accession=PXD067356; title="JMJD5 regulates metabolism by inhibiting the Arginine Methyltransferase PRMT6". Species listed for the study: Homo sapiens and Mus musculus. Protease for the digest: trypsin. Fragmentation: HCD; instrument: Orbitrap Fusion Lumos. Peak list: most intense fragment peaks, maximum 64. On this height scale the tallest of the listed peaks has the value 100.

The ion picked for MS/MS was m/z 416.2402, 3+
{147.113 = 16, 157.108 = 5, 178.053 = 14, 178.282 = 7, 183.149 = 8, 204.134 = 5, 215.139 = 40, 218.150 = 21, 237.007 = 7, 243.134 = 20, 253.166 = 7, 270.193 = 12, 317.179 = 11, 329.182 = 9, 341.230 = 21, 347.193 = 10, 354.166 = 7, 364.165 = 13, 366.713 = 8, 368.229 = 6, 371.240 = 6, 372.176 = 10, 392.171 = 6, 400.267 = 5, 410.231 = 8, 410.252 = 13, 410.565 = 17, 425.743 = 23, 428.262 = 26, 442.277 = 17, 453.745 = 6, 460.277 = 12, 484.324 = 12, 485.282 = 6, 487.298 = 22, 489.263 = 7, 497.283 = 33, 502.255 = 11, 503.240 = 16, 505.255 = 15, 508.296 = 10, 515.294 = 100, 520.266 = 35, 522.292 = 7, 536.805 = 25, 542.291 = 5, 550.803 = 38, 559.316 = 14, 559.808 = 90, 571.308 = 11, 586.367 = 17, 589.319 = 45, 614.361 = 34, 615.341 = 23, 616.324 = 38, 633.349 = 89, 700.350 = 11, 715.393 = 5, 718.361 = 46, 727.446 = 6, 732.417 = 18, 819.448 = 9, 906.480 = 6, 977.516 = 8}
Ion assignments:
147.113: y1 +K
204.134: y2 +G
364.165: y3 +C[Carbamidomethyl]
520.266: y4 +R
633.349: y5 +L
317.179: y5++
732.417: y6 +V
366.713: y6++
819.448: y7 +S
410.231: y7++
906.480: y8 +S
453.745: y8++
977.516: y9 +A
489.263: y9++
270.193: b2 +RL
341.230: b3 +A
428.262: b4 +S
515.294: b5 +S
614.361: b6 +V
727.446: b7 +L
442.277: b8++ +R
522.292: b9++ +C[Carbamidomethyl]
550.803: b10++ +G
502.255: y4-H2O
503.240: y4-NH3
616.324: y5-NH3
715.393: y6-NH3
536.805: y10-H2O++
253.166: b2-NH3
410.252: b4-H2O
497.283: b5-H2O
542.291: b10-NH3++
400.267: a4
487.298: a5
586.367: a6
410.565: precursor-NH3+++
Assignment: RLASSVLRC[Carbamidomethyl]GK (99%)
Mods: carbamidomethylation on C9
Intensity explained: 59%
Cleavages seen: 9 of 10
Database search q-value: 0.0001
Organism: Homo sapiens
Observed mass: 1245.699 Da
Residues whose order the peaks leave open: R1-L2